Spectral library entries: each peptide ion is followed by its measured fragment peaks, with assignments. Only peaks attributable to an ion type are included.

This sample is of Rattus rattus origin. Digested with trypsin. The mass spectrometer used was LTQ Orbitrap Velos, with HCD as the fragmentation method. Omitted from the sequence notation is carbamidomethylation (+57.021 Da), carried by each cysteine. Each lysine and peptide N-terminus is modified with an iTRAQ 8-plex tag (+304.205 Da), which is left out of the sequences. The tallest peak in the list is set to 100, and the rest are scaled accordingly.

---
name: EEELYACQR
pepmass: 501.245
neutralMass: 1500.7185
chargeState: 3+
mzs: [102.0551,133.0431,136.0757,158.0923,175.1191,232.0755,241.0818,259.0927,286.1515,289.0968,303.1771,406.2566,434.2517,446.1820,463.2086,517.2209,534.2457,535.2955,563.2947,664.3418,692.3374,697.3088,777.4248,805.4208,810.3959]
intensities: [27,10,100,8,32,7,10,5,16,9,9,5,60,10,31,6,63,15,55,20,61,53,5,8,8]
ion: ["E immonium","C(cam) immonium","Y immonium","y1-NH3","y1","int AC","int EE-H2O","int EE","y2-NH3","int CQ","y2","a1","b1","y3-NH3","y3","y4-NH3","y4","a2","b2","a3","b3","y5","a4","b4","y6"]
Reliability: 0.99

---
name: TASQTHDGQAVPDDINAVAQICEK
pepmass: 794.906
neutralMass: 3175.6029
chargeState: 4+
mzs: [200.1028,213.0872,328.1146,441.1980,451.3152,523.2623,551.7714,555.2433,580.3581,615.8036,626.2798,642.3168,651.3222,700.8564,740.3902,853.4749,864.4089,920.9570,964.5053,981.5368,1045.5149,1052.5687,1301.6263,1400.7017]
intensities: [9,5,42,9,29,11,6,28,13,46,18,10,100,91,39,17,33,6,5,5,6,13,6,12]
ion: ["int QA","int PD","int PDD","int PDDI","y1","b7++","b8++","int PDDIN","y2","b9++","int PDDINA","b10-H2O++","b10++","b11++","y3","y4","b14++","b15++","y5-NH3","y5","b7","y6","b10","b11"]
Reliability: 0.99

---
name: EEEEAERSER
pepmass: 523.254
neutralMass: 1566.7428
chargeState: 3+
mzs: [102.0548,112.0867,158.0920,173.0919,175.1187,201.0867,231.0979,241.0814,259.0923,274.1504,373.1820,374.1922,391.1929,434.2514,438.7113,503.2327,530.2700,535.2984,563.2934,567.7532,659.3110,692.3364,730.3463,821.3819,859.3915]
intensities: [97,23,17,10,100,13,17,27,16,24,14,43,47,78,16,16,25,14,51,10,26,31,30,15,15]
ion: ["E immonium","R-NH3 immonium","y1-NH3","int EA-CO","y1","int EA","int EE-CO","int EE-H2O","int EE","y4++","y3-H2O","y6++","y3","b1","y7++","y8++","y4-NH3","a2","b2","y9++","y5-NH3","b3","y6-NH3","b4","y7-NH3"]
Reliability: 0.99

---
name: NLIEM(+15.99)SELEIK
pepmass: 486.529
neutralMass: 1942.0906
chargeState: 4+
mzs: [102.0551,199.0716,215.1384,217.0814,235.0749,243.1344,259.0749,277.0857,305.2098,346.1069,364.1166,419.2528,451.3156,504.3430,532.3369,564.3993,617.4263,645.4208,693.4420,774.4631,921.4987,1137.5779]
intensities: [22,12,8,13,7,11,16,14,7,19,7,100,95,26,93,32,6,37,12,25,8,9]
ion: ["E immonium","int SE-H2O","int IE-CO","int SE","int M(+15.99)S","int IE","int EM(+15.99)-H2O","int EM(+15.99)","intact tag","int EM(+15.99)S-H2O","int EM(+15.99)S","b1","y1","a2","b2","y2","a3","b3","y3","b4","b5","b7"]
Reliability: 0.99

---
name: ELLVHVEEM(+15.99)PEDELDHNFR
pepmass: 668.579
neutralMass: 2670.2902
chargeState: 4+
mzs: [102.0552,110.0715,175.1194,199.1081,209.1402,227.1027,229.1186,237.1354,287.1490,322.1884,342.1302,344.6620,358.1615,434.2530,436.2309,448.7782,456.7196,471.1742,495.2203,498.3123,519.3419,547.3373,562.8344,573.2904,627.3553,632.4283,636.2877,660.4221,688.3169,700.8751,759.4904,801.4010,896.5480,912.4326,930.4442,1045.4716,1271.5664]
intensities: [8,100,15,11,15,10,9,17,20,11,25,10,8,43,21,54,7,8,6,17,7,54,31,71,43,9,11,68,37,16,72,19,10,6,14,18,13]
ion: ["E immonium","H immonium","y1","int PE-CO","int VH-CO","int PE","int VE","int VH","y4++","y2","int PED","y5++","int VEE","b1","y3","b5++","y7-H2O++","int PEDE","int HVEE","b6++","a2","b2","b7++","y4","b8++","a3","y10++","b3","y5","b9++","b4","y6","b5","y7-H2O","y7","y8","y10"]
Reliability: 0.99